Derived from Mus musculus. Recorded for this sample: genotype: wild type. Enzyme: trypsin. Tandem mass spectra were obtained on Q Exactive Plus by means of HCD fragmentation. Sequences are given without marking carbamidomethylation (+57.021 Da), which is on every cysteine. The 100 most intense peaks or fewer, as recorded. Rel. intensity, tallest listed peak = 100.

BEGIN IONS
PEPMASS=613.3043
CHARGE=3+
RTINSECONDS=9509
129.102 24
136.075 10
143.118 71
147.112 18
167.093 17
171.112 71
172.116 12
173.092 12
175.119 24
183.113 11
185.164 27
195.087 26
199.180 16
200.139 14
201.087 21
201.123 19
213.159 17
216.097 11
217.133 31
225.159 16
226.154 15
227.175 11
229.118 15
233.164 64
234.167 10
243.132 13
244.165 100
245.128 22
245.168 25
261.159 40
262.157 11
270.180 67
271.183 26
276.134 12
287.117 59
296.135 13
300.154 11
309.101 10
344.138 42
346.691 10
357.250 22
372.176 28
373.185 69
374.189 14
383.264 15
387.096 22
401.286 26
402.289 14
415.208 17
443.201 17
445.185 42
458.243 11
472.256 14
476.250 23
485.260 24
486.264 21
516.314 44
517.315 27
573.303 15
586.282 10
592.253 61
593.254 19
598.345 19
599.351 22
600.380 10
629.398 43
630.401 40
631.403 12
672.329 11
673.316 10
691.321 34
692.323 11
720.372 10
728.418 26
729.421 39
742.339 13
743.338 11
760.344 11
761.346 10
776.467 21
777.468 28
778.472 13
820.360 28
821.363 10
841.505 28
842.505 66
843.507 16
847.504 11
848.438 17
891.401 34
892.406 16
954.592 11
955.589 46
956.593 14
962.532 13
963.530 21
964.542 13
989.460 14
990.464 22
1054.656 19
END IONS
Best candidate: FLSQPFQVAEVFTGHM, 99%
PTMs: none
Explained intensity: 30%
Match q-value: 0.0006
Source protein: ATP synthase F(1) complex catalytic subunit beta, mitochondrial (Atp5f1b, P56480)
Taxon: Mus musculus
Peptide ends: one end was not made by the enzyme
Order not fixed by the main ion series: F1-L2, S3-Q4, H15-M16
Fragment ions: int QPF at 373.185 | a2 at 233.164 | y5 at 592.253 | y2 at 287.117 | y4 at 445.185 | y3 at 344.138 | b2 at 261.159 | y6 at 691.321 | y8 at 891.401 | y7 at 820.360 | b4 at 476.250 | y9 at 990.464 | y5 isotope at 593.254 | int FTGH at 443.201 | y8 isotope at 892.406 | b5 at 573.303 | int PFQV at 472.256 | int QPF isotope at 374.189 | int TGH at 296.135 | y6 isotope at 692.323 | int VAE at 300.154 | int PFQVAE at 672.329 | b4-H2O at 458.243 | b6 at 720.372 | y7 isotope at 821.363 | y6-H2O at 673.316 | a2 isotope at 234.167